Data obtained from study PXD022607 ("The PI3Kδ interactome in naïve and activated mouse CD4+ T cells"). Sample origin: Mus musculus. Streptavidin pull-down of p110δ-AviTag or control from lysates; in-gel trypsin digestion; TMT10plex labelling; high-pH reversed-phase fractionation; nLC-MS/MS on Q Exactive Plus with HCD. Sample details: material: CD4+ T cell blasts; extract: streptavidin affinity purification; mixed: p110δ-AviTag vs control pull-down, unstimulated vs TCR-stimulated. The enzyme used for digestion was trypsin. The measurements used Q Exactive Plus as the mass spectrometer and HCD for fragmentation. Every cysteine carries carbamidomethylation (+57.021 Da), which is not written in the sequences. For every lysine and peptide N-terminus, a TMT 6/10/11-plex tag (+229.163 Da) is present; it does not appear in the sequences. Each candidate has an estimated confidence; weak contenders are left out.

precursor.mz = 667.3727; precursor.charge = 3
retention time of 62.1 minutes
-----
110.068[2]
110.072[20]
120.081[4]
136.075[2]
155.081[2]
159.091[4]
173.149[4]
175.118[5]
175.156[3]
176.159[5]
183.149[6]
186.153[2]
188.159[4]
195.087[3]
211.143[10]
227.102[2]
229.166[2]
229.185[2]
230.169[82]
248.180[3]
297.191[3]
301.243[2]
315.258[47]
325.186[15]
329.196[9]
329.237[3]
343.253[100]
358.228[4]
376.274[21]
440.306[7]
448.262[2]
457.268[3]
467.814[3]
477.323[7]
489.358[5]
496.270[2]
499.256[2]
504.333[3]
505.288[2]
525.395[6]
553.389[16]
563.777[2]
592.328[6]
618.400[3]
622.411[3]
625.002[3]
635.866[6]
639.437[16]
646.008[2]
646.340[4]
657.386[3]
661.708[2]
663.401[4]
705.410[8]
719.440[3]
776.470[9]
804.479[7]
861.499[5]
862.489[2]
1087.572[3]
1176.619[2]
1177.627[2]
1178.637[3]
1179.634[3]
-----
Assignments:
| m/z | ion |
|---|---|
| 376.274 | y1+ |
| 489.358 | y2+ |
| 618.400 | y3+ |
| 776.470 | y5+ |
| 457.268 | y6++ |
| 358.228 | b1+ |
| 592.328 | b3+ |
| 705.410 | b4+ |
| 804.479 | b5+ |
| 861.499 | b6+ |
| 448.262 | y6-H2O++ |
| 1178.637 | y9-H2O+ |
| 661.708 | p-NH3+++ |
| 110.072 | Imm-H |
| 120.081 | Imm-F |
| 230.169 | whole tag |
| 1179.634 | y9-H2O+ iso1 |
Putative peptide: QFSLVGPEHGTEIK - 99%
Modified residues: only the fixed ones | Calculated monoisotopic mass: 1999.1144 Da | Precursor error: -9.1 ppm | Explained intensity: 35% | Observed mass: 1999.096 Da | Order not shown by the fragments: F2-S3, P7-E8, G10-T11